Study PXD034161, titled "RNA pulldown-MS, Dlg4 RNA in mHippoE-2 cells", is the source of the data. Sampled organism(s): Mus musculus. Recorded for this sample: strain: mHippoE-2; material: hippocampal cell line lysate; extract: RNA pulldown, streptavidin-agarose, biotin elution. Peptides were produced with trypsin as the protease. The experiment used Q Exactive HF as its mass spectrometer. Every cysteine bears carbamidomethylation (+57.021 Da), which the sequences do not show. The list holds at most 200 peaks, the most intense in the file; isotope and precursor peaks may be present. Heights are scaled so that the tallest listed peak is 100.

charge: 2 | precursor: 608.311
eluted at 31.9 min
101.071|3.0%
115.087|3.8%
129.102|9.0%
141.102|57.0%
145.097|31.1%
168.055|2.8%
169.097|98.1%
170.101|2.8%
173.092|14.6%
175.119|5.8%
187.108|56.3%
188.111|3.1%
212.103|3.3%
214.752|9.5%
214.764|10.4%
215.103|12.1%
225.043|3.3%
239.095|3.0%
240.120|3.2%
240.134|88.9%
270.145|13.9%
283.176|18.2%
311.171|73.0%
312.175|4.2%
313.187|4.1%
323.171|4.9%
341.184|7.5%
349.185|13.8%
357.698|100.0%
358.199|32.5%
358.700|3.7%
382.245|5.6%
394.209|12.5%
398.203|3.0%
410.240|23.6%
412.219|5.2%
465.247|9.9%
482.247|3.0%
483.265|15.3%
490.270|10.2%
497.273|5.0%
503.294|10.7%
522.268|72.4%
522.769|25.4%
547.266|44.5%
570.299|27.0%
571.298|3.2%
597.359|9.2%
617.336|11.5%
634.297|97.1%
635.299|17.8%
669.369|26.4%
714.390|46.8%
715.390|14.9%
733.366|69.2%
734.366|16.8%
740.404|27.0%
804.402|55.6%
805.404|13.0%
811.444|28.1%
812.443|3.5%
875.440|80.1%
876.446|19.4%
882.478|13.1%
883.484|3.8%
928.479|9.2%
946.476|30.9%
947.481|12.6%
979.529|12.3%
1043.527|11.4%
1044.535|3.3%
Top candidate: TAPAAAVSPM(+15.99)QR (99%)
Bonds covered: 8 of 11
Source protein: Cytospin-B (Specc1, Q5SXY1)
Protein positions: 856-867
Protein's organism: Mus musculus
Observed mass: 1214.607 Da
Stretches of unproven order: T1-A2, P9-Q11
Matched peaks: Imm-Q 101.071, int AP-CO 141.102, a2 145.097, int AP 169.097, int AP isotope 170.101, b2 173.092, y1 175.119, int VS 187.108, int VS isotope 188.111, int APA 240.134, b3 270.145, int APAA 311.171, int APAA isotope 312.175, a4 313.187, b4-H2O 323.171, b4 341.184, b5-H2O 394.209, int PAAAV 410.240, b5 412.219, b6-H2O 465.247, y4-CH4SO 483.265, y10-CH4SO^2 490.270, int PAAAVS 497.273, y10^2 522.268, y10^2 isotope 522.769, y4 547.266, y5-CH4SO 570.299, y5-CH4SO isotope 571.298, y5 634.297, y5 isotope 635.299, y6-CH4SO 669.369, y6 733.366, y6 isotope 734.366, y7-CH4SO 740.404, y7 804.402, y7 isotope 805.404, y8-CH4SO 811.444, y8-CH4SO isotope 812.443, y8 875.440, y8 isotope 876.446, y9-CH4SO 882.478, y9-CH4SO isotope 883.484, y9 946.476, y9 isotope 947.481, y10-CH4SO 979.529, y10 1043.527, y10 isotope 1044.535